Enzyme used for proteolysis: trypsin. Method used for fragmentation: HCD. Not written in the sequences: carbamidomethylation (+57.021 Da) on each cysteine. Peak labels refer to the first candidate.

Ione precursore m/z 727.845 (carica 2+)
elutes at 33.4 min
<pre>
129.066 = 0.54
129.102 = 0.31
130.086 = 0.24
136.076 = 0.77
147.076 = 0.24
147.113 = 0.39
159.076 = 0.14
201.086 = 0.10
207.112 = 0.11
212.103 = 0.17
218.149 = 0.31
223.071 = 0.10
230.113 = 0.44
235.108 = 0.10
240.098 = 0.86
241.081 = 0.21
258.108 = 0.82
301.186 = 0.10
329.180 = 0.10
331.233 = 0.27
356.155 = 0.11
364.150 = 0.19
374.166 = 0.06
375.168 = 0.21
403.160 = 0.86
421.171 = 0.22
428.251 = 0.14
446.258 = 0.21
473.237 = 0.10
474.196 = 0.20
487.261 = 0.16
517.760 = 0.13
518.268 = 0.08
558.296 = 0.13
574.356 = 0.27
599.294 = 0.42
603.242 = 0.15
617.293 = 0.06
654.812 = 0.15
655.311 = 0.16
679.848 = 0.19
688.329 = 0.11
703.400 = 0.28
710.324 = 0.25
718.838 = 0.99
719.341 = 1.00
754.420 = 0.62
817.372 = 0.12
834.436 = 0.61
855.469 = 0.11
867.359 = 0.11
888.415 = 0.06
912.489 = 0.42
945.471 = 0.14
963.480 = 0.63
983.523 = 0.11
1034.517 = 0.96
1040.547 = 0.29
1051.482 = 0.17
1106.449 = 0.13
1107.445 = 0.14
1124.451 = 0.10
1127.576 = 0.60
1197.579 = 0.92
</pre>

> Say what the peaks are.
719.34 -> p-H2O++ 13C; 718.84 -> p-H2O++; 1034.52 -> y_9; 1197.58 -> y_10; 403.16 -> b_3-H2O; 240.10 -> b_2-H2O; 258.11 -> b_2; 136.08 -> Y immonium; 963.48 -> y_8; 834.44 -> y_7; 230.11 -> a_2; 599.29 -> y_10++; 147.11 -> y_1; 218.15 -> y_2; 129.10 -> y_1-H2O; 703.40 -> y_6; 331.23 -> y_3; 574.36 -> y_5; 130.09 -> y_1-NH3; 421.17 -> b_3; 446.26 -> y_4; 241.08 -> b_2-NH3; 474.20 -> b_4-H2O; 364.15 -> int. YAE; 655.31 -> y_11-NH3++ 13C; 603.24 -> b_5-H2O; 654.81 -> y_11-NH3++; 1107.45 -> b_9-H2O 13C; 945.47 -> y_8-H2O; 428.25 -> y_4-H2O; 517.76 -> y_9++; 1106.45 -> b_9-H2O; 207.11 -> int. YA-CO; 235.11 -> int. YA; 1124.45 -> b_9; 201.09 -> int. AE; 473.24 -> y_8-H2O++

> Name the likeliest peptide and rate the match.
  EQYAEMEKDLAK | very high

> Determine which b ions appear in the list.
b2, b3 and b9.

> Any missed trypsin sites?
Number missed: 1, directly after K8.

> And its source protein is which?
Biogenesis of lysosome-related organelles complex 1 subunit 5 (BLOC1S5, Q8TDH9), residues 172 to 183.